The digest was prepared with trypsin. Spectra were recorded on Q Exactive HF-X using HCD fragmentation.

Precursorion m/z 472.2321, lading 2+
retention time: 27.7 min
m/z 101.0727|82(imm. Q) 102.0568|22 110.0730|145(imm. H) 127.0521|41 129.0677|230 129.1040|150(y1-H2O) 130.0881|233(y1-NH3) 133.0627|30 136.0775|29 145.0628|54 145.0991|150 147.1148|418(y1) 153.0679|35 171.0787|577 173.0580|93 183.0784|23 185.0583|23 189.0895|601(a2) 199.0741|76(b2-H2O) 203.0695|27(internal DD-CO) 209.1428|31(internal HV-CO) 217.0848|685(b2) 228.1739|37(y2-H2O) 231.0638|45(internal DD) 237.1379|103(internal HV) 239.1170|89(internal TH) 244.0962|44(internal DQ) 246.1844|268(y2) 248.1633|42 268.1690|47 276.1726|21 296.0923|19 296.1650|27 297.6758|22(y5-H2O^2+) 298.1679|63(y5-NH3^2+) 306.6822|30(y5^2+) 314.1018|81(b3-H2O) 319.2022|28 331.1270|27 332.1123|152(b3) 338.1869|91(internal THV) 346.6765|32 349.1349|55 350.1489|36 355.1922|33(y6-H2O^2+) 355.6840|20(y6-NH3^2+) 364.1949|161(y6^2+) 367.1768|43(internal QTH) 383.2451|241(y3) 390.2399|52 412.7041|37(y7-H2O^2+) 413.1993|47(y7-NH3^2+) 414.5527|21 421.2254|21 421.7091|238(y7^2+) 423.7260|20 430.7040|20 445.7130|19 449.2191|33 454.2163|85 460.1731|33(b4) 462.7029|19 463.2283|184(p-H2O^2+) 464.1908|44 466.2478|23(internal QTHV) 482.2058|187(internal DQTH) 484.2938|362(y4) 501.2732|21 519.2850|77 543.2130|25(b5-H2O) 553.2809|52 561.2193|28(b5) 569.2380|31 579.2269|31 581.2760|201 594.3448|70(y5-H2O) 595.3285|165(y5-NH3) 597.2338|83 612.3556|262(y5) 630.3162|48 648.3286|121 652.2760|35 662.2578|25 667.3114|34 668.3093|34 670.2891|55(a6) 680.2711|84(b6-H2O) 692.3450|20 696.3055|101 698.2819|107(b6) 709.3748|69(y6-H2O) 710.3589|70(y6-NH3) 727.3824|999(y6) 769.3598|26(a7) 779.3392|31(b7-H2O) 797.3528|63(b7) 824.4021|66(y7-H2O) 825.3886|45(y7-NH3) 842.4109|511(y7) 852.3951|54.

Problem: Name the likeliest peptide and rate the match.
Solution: TDDQTHVK [99%]

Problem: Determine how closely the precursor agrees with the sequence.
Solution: The computed m/z is 472.2276; the error is therefore +9.5 ppm.

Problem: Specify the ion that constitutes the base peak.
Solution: The signal at m/z 727.3824 corresponds to y6, namely the last 6 residues (DQTHVK), charge 1+.

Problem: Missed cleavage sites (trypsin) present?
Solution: None present.